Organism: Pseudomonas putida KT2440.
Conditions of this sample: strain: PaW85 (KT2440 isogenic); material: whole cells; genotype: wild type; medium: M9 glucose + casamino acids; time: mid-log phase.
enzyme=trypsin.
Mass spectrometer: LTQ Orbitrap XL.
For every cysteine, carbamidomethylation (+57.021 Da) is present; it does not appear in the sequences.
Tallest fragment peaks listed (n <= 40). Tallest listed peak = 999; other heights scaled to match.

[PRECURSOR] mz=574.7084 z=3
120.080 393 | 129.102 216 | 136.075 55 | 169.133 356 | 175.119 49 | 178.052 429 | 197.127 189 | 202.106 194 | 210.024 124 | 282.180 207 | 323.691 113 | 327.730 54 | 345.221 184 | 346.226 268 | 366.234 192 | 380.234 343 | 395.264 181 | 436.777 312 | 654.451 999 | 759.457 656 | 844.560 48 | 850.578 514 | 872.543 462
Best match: ALHRPALLPVPALLLK (confidence 90%)
PTMs: none
Chemical formula: C83H144N22O17
Calculated mass: 1721.1080 Da
Precursor mass error: -2.7 ppm
Intensity explained: 70%
Cleavages seen: 4 of 15
Species: Pseudomonas putida
Interpreted peaks: 654.45 = y6; 327.73 = y6++; 850.58 = y8; 323.69 = b6++; 759.46 = b7; 380.23 = b7++; 872.54 = b8; 436.78 = b8++; 129.10 = y1-H2O; 169.13 = internal-PV-CO; 197.13 = internal-PV; 282.18 = internal-PAL; 395.26 = internal-PALL